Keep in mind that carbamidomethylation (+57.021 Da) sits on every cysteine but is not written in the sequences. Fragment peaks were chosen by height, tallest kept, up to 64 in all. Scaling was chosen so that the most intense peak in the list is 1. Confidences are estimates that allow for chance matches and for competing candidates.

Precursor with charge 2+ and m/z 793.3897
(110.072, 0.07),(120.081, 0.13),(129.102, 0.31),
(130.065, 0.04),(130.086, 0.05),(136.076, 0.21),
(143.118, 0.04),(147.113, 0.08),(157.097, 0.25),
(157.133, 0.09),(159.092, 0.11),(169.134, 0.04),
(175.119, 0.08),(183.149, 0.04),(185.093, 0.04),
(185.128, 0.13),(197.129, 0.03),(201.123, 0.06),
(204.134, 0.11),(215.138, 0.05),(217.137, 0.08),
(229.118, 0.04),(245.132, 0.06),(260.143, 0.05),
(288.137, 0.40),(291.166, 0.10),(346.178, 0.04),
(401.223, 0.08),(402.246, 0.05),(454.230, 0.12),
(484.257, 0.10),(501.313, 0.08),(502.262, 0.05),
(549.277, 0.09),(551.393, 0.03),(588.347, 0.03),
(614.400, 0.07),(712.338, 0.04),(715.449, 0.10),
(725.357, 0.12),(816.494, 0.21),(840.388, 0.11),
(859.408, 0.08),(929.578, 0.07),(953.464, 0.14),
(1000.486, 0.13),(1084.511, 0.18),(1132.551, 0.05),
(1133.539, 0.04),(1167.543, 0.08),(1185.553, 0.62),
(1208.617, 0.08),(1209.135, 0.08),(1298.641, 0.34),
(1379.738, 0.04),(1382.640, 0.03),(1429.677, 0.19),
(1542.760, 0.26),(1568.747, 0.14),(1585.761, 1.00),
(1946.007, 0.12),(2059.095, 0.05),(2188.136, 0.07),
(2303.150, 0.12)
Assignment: [Carbamyl]-LMITMLDRDYSGK
Match confidence: fairly high
Modifications: carbamylation on the N-terminus | Elemental formula: C67H112N18O22S2 | Matched intensity: 66% | Bonds covered: 11 of 12 | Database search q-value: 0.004 | Protein match: EF-hand domain-containing protein (NEMVEDRAFT_v1g81972, A7RI54) | Observed mass: 1584.765 Da | Residues whose order the peaks leave open: R8-D9
Assignments:
ion	m/z
p+	1585.76
y10+	1185.55
b2+	288.14
y11+	1298.64
a1+	129.10
b1+	157.10
imm Y	136.08
y12+	1429.68
y9+	1084.51
y8+	953.46
b8-NH3+	1000.49
y4+	454.23
y6+	725.36
y2+	204.13
y7+	840.39
b4-H2O+	484.26
y3+	291.17
y1+	147.11
MI-CO internal	217.14
y10-H2O+	1167.54
b3+	401.22
MI internal	245.13
LD-CO internal	201.12
IT internal	215.14
a2+	260.14
b9+	1132.55
y1-NH3+	130.09
b4+	502.26
LD internal	229.12
MIT internal	346.18
b11+	1382.64
IT-H2O internal	197.13

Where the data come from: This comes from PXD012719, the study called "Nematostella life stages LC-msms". Origin (species): Nematostella vectensis. For digestion, trypsin was used. Measurements were performed with Q Exactive as the instrument. The software merged each recognised isotope cluster into one peak at charge 1.